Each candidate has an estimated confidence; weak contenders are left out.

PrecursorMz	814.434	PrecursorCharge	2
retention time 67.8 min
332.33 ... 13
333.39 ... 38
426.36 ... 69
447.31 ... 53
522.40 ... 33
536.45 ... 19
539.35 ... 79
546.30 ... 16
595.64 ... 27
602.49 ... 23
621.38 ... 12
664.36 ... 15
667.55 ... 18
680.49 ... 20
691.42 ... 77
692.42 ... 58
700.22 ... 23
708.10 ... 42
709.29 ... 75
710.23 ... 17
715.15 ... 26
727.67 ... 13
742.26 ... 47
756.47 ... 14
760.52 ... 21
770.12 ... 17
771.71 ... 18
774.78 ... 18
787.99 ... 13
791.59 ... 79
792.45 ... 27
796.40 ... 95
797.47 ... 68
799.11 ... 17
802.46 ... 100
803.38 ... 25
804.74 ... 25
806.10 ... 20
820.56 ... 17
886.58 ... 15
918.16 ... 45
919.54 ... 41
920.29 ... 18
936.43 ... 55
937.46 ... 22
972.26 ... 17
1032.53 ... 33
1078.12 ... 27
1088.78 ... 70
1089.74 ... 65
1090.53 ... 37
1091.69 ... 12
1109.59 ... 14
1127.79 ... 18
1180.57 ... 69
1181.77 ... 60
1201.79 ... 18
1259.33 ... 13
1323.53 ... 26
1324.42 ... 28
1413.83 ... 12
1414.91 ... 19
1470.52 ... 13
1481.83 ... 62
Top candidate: NVIVLGLVQ(deam)DEN(deam)GQK (0.75); else NVIVLGLVQDEN(deam)GQ(deam)K (0.10); else NVIVLGLVQ(deam)DENGQ(deam)K (0.10)
Measured neutral mass: 1626.853 Da
Fragment matches (first sequence): 332.33 -> y3, 447.31 -> y4, 691.42 -> y6, 820.56 -> y7, 919.54 -> y8, 1032.53 -> y9, 1414.91 -> y13, 708.10 -> y13++, 426.36 -> b4, 539.35 -> b5, 1481.83 -> b14, 536.45 -> y10-H2O++, 522.40 -> b5-NH3, 791.59 -> b8-NH3, 792.45 -> b8-NH3 13C

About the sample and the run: Enzyme: trypsin. The data were collected using CID fragmentation. The fragment scans are low resolution (about ±0.5 m/z).